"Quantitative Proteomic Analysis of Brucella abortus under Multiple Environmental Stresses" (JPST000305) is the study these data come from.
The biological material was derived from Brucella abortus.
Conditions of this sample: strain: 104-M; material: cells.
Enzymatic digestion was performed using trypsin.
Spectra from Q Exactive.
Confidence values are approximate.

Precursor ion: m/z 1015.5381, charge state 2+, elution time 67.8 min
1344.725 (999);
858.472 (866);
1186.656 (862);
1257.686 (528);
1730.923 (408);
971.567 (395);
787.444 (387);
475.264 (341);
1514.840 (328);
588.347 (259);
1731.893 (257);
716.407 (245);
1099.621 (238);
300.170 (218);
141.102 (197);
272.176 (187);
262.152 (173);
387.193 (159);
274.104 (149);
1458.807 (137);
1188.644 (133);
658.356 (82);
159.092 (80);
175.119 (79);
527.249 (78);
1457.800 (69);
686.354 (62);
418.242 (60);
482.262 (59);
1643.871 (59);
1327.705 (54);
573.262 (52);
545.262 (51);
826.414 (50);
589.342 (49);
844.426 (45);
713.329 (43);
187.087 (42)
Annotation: 175.119 is y1; 262.152 is y2; 418.242 is y4; 475.264 is y5; 588.347 is y6; 716.407 is y7; 787.444 is y8; 858.472 is y9; 971.567 is y10; 1099.621 is y11; 1186.656 is y12; 1257.686 is y13; 1344.725 is y14; 1457.800 is y15; 1514.840 is y16; 1643.871 is y17; 1730.923 is y18; 300.170 is b2; 573.262 is b5; 686.354 is b6; 844.426 is b8; 1327.705 is y14-17; 826.414 is b8-18; 272.176 is a2; 658.356 is a6; 274.104 is internal-SEG; 159.092 is immonium W
Candidates: {"LWSEGLSASQIAAQLGGVSR": "99%"}
Mods: none
Calculated mass: 2029.0593 Da
Bonds covered: 17 of 19
From protein: GcrA cell cycle regulator (BruAb1_0325, Q57F59)
Protein's organism: Brucella abortus
Order taken from the database: L1-W2, G17-V18